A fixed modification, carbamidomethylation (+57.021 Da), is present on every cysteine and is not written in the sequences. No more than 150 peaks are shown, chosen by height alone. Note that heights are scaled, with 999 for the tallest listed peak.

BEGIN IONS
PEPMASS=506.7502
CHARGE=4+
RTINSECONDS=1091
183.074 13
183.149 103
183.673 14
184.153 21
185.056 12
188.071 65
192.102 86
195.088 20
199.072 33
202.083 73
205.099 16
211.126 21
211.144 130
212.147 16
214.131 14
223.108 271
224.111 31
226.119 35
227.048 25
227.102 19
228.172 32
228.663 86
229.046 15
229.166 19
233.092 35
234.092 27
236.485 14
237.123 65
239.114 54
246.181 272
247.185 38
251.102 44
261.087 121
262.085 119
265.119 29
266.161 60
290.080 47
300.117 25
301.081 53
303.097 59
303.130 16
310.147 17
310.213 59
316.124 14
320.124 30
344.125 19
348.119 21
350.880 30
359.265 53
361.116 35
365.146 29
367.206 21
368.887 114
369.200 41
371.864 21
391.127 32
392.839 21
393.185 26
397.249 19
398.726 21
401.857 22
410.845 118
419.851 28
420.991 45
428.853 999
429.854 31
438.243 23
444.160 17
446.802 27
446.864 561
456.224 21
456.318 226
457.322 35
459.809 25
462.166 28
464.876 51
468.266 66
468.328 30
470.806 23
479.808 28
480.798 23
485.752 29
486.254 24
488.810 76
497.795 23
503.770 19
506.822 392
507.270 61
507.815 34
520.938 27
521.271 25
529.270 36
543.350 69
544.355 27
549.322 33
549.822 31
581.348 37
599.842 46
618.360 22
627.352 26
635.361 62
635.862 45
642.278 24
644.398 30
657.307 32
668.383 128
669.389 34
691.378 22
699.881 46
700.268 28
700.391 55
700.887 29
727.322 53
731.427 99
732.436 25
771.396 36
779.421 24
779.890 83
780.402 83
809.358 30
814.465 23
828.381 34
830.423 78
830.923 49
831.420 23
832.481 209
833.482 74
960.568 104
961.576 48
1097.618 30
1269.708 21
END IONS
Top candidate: NSYTCEATHKTSTSPIVK
Reliability: confident
Modified residues: only the fixed ones
Matched intensity: 30%
Termini: one end was not made by the enzyme
Residues whose order the peaks leave open: N1-S2, V17-K18
Fragment matches: y_2 at 246.18; y_4 at 456.32; y_8 at 832.48; y_9 at 960.57; y_7 at 731.43; y_4^2 at 228.66; y_14^2 at 779.89; y_15^2 at 830.42; y_8 13C at 833.48; b_2 at 202.08; y_5 at 543.35; y_12^2 at 635.36; int PIV at 310.21; y_3 at 359.27; y_15^2 13C at 830.92; y_9 13C at 961.58; y_11^2 at 599.84; y_13^2 at 699.88; y_12^2 13C at 635.86; y_2 13C at 247.19; y_14-NH3^2 at 771.40; int CEA at 361.12; y_4 13C at 457.32; y_10^2 at 549.32; int TCE at 391.13; y_2-H2O at 228.17; y_10^2 13C at 549.82; y_10 at 1097.62; y_6 at 644.40; b_3 at 365.15; int TCEA at 462.17; y_5 13C at 544.36; y_7 13C at 732.44; y_15^2 13C2 at 831.42; y_9^2 at 480.80; int ATHK at 438.24; y_8-H2O at 814.47; y_13-NH3^2 at 691.38; y_12 at 1269.71; b_3-NH3 at 348.12; int THK at 367.21; y_4^2 13C at 229.17; b_2-NH3 at 185.06

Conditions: Organism(s): Homo sapiens. The sample: strain: HUDEP-2. Digestion of the proteins employed trypsin. Spectra were recorded on Q Exactive using HCD fragmentation.